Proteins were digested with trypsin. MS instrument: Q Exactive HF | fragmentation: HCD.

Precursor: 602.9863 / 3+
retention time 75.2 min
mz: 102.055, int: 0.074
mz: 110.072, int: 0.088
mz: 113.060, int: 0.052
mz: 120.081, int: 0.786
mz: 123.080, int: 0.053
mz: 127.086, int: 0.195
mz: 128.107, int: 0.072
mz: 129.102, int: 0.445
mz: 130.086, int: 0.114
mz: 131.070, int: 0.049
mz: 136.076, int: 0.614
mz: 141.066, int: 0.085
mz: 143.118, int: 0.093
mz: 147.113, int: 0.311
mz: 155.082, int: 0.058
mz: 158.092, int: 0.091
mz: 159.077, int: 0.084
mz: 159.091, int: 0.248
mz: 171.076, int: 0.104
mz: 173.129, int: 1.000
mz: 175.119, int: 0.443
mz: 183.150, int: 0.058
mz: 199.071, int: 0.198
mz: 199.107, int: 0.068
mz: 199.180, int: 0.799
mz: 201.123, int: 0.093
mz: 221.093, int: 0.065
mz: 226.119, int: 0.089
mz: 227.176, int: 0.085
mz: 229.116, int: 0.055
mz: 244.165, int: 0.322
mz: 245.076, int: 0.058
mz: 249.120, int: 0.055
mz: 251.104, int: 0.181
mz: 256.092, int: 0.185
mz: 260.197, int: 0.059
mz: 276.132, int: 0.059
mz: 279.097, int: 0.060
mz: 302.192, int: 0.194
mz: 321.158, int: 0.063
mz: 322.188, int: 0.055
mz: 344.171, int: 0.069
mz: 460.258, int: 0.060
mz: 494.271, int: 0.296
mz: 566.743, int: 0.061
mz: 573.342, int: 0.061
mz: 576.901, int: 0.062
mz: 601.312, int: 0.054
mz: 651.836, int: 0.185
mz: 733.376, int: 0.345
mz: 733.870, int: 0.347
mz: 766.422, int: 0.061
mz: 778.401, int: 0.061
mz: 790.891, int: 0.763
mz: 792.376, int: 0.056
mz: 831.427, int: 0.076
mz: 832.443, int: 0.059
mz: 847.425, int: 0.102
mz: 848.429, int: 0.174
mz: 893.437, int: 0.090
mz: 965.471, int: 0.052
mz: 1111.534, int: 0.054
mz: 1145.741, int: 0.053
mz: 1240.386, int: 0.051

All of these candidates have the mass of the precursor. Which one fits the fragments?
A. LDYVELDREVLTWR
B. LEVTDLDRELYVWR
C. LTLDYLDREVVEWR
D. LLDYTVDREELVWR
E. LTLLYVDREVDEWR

D

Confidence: confident
Peak annotations: 175.119: y1+, 460.258: y3+, 573.342: y4+, 831.427: y6+, 494.271: y7++, 601.312: y9++, 651.836: y10++, 733.376: y11++, 790.891: y12++, 847.425: y13++, 227.176: b2+, 158.092: y1-NH3+, 344.171: y2-NH3+, 199.180: a2+, 102.055: imm. E, 136.076: imm. Y, 159.091: imm. W